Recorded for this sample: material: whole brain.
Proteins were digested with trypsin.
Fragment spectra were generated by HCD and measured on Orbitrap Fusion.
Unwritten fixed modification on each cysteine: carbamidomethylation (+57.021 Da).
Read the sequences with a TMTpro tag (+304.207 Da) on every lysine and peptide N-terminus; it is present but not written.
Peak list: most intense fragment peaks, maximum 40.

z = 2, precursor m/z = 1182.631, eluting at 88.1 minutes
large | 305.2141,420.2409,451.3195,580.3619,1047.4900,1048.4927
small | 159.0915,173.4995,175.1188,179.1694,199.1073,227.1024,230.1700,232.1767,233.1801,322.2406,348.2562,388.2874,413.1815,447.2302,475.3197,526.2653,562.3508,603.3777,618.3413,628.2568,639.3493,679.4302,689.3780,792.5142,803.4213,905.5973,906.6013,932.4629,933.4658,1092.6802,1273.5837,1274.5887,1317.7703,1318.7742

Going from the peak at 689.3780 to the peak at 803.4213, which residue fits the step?
The residue mass of asparagine (N) is 114.0429, which matches the gap of 114.0433.

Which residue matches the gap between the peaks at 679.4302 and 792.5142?
The observed gap, 113.0840, agrees with the residue mass of leucine or isoleucine (L/I), 113.0841.

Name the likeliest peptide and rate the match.
DPTANEDPEWILVEK (prob. 99%)

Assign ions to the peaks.
immonium W at 159.09; int PT at 199.11; int PE at 227.10; cleaved tag at 305.21; int PEW at 413.18; b1 at 420.24; y1 at 451.32; int PEWI at 526.27; y2-H2O at 562.35; y2 at 580.36; b3 at 618.34; int PTANED at 628.26; int PEWIL at 639.35; y3 at 679.43; b4 at 689.38; y4 at 792.51; b5 at 803.42; y5 at 905.60; y5 13C at 906.60; b6 at 932.46; b6 13C at 933.47; b7 at 1047.49; b7 13C at 1048.49; b9 at 1273.58; b9 13C at 1274.59; y8 at 1317.77

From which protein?
Reticulocalbin-2 (Rcn2, Q62703), residues 221 to 235.

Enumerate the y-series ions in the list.
y1, y2, y3, y4, y5 and y8.